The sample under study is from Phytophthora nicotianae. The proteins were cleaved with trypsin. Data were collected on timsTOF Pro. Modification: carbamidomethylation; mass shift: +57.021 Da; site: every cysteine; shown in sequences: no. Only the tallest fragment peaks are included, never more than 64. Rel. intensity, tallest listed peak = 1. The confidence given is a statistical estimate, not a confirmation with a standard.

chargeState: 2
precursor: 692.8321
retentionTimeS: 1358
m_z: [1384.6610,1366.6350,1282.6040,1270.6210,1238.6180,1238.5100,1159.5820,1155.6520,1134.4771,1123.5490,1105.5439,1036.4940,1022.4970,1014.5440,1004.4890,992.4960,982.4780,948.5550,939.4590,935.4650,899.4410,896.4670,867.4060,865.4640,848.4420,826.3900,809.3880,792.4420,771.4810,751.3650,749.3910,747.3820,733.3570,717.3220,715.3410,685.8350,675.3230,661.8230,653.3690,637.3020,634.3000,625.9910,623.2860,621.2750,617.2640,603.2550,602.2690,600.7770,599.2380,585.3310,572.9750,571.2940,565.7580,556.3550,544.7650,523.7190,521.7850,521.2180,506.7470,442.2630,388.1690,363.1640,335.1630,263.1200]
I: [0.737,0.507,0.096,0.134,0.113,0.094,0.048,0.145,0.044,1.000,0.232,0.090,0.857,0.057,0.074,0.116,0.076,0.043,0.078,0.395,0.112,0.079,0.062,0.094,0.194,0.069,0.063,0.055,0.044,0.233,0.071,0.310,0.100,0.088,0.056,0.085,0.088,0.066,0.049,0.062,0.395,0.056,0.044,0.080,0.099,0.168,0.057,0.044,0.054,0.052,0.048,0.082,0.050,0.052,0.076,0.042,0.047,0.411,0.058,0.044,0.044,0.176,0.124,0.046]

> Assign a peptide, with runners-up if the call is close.
NFTSSTLIGECR
P(correct): 0.99

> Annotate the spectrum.
1123.5490 [y10] | 1022.4970 [y9] | 1384.6610 [prec] | 521.2180 [y4] | 935.4650 [y8] | 634.3000 [y5] | 747.3820 [y6] | 751.3650 [b7] | 1105.5439 [y10-H2O] | 848.4420 [y7] | 363.1640 [b3] | 1270.6210 [y11] | 733.3570 [b7-H2O] | 617.2640 [y5-NH3] | 1004.4890 [y9-H2O]

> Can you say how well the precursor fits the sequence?
Calc. m/z 692.8299, error +3.2 ppm.

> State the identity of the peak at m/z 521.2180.
mz=521.2180; ion=y4; description=the last 4 residues (GECR), charge 1+